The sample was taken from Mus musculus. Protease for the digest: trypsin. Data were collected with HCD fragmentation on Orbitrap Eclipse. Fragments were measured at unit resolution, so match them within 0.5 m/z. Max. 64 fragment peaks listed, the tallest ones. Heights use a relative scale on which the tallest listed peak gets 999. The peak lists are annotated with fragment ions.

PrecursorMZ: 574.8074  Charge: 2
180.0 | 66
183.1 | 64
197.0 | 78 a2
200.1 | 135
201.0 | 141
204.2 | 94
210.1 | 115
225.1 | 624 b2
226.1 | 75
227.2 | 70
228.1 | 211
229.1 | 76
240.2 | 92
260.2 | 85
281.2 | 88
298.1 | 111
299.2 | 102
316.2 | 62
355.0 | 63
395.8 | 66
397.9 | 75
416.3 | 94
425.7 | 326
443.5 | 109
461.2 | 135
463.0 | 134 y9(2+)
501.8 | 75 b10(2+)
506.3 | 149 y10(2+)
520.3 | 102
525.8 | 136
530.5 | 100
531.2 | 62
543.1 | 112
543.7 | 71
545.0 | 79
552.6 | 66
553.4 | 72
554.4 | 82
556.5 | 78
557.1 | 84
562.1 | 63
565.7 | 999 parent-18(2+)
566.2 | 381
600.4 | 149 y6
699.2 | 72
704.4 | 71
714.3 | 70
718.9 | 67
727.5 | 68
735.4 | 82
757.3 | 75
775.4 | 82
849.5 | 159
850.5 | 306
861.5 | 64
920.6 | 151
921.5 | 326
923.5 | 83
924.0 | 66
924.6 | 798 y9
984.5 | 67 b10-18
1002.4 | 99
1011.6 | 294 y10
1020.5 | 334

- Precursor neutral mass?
  1147.600 Da, where the mass equals 2 times (m/z − 1.00728).

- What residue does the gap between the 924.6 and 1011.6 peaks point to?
  The difference is 87.0, which corresponds to serine (S), residue mass 87.0.

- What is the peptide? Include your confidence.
  HSPQVGPGLEK, probability 0.98

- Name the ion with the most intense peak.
  The peak at m/z 565.7 belongs to parent-18(2+), i.e. the whole peptide after loss of water.

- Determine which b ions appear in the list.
  b2 and b10.

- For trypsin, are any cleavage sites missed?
  Zero missed sites.

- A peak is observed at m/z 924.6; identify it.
  The ion at m/z 924.6 is y9, corresponding to the last 9 residues (PQVGPGLEK), charge 1+.